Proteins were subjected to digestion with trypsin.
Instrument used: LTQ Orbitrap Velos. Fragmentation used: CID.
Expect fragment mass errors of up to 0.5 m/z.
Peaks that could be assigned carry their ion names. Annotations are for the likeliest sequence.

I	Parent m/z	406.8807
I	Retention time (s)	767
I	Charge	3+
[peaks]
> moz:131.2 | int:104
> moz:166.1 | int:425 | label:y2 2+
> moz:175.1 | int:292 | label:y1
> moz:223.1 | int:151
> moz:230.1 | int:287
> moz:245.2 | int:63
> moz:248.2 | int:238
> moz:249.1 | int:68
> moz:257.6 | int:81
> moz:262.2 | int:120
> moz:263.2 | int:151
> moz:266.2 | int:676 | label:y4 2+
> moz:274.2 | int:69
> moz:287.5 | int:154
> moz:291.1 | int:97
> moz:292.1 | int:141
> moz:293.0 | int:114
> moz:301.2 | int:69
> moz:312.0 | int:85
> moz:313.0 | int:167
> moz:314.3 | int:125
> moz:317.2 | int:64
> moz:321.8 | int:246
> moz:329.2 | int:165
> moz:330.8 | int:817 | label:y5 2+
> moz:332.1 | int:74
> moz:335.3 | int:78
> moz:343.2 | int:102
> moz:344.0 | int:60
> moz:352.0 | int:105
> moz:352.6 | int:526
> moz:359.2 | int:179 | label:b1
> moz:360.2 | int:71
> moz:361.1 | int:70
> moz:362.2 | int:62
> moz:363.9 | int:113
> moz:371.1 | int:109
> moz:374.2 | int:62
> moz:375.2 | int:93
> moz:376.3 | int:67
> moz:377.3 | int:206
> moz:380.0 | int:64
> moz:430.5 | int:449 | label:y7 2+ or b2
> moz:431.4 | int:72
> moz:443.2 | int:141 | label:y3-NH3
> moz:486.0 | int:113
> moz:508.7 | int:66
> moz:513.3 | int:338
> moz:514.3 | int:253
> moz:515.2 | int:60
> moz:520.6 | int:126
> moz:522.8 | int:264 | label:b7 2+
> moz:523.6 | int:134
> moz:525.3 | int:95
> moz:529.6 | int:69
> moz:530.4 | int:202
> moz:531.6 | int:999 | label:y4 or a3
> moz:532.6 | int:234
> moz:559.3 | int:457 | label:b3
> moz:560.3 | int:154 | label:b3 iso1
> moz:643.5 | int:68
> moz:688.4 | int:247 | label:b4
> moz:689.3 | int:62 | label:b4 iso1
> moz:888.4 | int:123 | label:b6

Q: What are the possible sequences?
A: (tmt)-EAEEAERR
Assignment confidence: almost certain, 99%

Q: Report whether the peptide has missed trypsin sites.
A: missed=1; after R7.

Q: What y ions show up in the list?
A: y1, y2, y4 and y5.

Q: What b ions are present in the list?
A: b1, b3, b4, b6 and b7.